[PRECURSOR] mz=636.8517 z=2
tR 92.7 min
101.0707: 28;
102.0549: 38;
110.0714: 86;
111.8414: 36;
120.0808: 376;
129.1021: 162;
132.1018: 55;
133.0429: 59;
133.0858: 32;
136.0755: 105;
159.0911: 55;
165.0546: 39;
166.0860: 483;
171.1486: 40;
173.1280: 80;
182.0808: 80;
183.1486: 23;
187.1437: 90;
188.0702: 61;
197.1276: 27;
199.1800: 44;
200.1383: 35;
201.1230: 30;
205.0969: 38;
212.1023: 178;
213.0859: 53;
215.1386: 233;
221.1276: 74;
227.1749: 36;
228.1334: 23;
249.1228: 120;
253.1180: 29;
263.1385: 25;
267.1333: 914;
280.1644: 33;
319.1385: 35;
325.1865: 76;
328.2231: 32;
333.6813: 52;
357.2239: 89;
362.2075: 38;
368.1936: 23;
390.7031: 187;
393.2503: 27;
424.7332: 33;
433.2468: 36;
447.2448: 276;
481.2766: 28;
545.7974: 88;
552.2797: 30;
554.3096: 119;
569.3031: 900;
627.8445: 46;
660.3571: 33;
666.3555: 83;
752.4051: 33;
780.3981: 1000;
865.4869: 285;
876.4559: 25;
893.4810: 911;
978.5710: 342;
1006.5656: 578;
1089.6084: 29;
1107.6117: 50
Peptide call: RSLPDPNLITF (99%)
PTMs: none; Molecular formula: C58H93N15O17; Monoisotopic mass: 1271.6874 Da; Mass error: +1.1 ppm; Share of listed intensity explained: 86%; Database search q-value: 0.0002; Measured neutral mass: 1271.689 Da; Order not shown by the fragments: R1-L3, P4-D5
Annotation: 780.3981 -> b7; 267.1333 -> y2; 893.4810 -> b8; 569.3031 -> b5; 1006.5656 -> b9; 166.0860 -> y1; 120.0808 -> imm. F; 978.5710 -> a9; 865.4869 -> a8; 447.2448 -> b8²⁺; 215.1386 -> IT internal; 390.7031 -> b7²⁺; 212.1023 -> PN internal; 249.1228 -> y2-H2O; 554.3096 -> b10²⁺; 187.1437 -> IT-CO internal; 357.2239 -> b3; 545.7974 -> b10-NH3²⁺; 666.3555 -> b6; 173.1280 -> SL-CO internal; 325.1865 -> PNL internal; 213.0859 -> PD internal; 333.6813 -> b6²⁺; 1107.6117 -> b10; 627.8445 -> p-H2O²⁺; 199.1800 -> LI-CO internal; 362.2075 -> y3-H2O; 227.1749 -> LI internal; 200.1383 -> NL-CO internal; 752.4051 -> a7; 328.2231 -> LIT internal; 552.2797 -> b5-NH3; 201.1230 -> SL internal; 1089.6084 -> b10-H2O; 197.1276 -> IT-H2O internal; 876.4559 -> b8-NH3; 228.1334 -> NL internal

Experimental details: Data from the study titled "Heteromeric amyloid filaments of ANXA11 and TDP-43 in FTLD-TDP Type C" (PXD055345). Source species: Homo sapiens. The digest was prepared with chymotrypsin. Which instrument and fragmentation? Q Exactive Plus and HCD.